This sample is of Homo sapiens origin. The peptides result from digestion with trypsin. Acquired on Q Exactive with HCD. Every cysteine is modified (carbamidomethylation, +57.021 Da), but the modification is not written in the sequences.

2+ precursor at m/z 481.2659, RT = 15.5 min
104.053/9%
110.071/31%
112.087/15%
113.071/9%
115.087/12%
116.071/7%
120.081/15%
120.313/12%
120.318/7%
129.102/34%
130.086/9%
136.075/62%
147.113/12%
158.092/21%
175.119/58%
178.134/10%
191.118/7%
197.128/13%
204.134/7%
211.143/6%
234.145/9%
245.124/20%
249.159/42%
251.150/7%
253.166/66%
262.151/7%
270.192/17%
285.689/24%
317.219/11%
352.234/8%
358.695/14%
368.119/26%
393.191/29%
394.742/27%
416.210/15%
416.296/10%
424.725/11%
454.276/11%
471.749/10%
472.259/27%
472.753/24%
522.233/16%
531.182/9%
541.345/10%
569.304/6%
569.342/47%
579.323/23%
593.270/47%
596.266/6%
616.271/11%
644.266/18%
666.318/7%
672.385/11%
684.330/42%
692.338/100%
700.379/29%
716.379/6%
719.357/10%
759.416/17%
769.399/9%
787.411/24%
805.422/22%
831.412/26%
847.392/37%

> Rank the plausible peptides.
LRVAEMSR
Conf.: 0.99

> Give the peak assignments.
Imm-M = 104.05, Imm-R-NH3 = 112.09, y1-NH3 = 158.09, y1 = 175.12, y2-NH3 = 245.12, b2-NH3 = 253.17, y2 = 262.15, b2 = 270.19, b3-NH3 = 352.23, y3 = 393.19, y7-NH3^2+ = 416.21, y7^2+ = 424.73, precursor-H2O^2+ = 472.26, precursor-NH3^2+ = 472.75, y4 = 522.23, a5 = 541.35, b5 = 569.34, y5 = 593.27, a6 = 672.39, y6 = 692.34, b6 = 700.38, a7 = 759.42, b7-H2O = 769.40, b7 = 787.41, y7-NH3 = 831.41

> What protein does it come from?
Plectin (PLEC, Q15149), residues 2524 to 2531.

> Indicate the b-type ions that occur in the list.
b2, b5, b6 and b7.

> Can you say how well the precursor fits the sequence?
Error -0.2 ppm vs. calculated m/z 481.2660.